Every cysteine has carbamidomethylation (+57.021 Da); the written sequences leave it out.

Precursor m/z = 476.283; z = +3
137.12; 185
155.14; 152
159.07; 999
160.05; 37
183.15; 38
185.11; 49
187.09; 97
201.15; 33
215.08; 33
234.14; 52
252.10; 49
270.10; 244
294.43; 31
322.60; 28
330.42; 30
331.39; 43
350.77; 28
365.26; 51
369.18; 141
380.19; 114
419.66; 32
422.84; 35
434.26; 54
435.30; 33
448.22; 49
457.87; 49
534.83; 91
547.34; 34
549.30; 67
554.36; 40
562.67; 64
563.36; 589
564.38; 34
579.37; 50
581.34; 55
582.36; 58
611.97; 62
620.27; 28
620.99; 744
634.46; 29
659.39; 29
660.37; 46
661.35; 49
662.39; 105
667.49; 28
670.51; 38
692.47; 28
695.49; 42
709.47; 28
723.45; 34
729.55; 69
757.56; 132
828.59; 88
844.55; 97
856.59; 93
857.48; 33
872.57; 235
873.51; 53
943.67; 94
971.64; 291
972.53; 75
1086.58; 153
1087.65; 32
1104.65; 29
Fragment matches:
- 137.12: y1-H2O
- 155.14: y1
- 159.07: a2
- 185.11: y3++
- 187.09: b2
- 252.10: y2-H2O
- 270.10: y2
- 369.18: y3
- 534.83: y9++
- 563.36: y10++
- 620.99: y11++
- 670.51: y12++
- 692.47: y6
- 971.64: y8
- 972.53: y8 iso1
What it could be:
* SVDGPIR[Label:13C(6)15N(4)]LPIVDK[Label:13C(6)15N(2)], secure
Modified residues: a heavy SILAC label on R7 and a heavy SILAC label on K13; Chemical formula: C51[13C]12H109N11[15N]6O19; Calculated monoisotopic mass: 1425.8310 Da; Backbone bonds with an ion: 9 of 12; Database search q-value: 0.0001; Species: Homo sapiens; Observed mass: 1425.827 Da

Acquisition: Species of origin: Homo sapiens. Conditions of this sample: strain: HEK293 Flp-In T-REx; material: whole cell lysate; medium: SILAC DMEM high glucose with 10% dialyzed FBS; time: 72 h after siRNA transfection; silac mix: TRABD siRNA versus non-targeting siRNA. Proteolysis: trypsin. Peptides were fragmented with HCD and the spectra were recorded on Orbitrap Ascend. Fragment masses are of low resolution, good to about 0.5 m/z.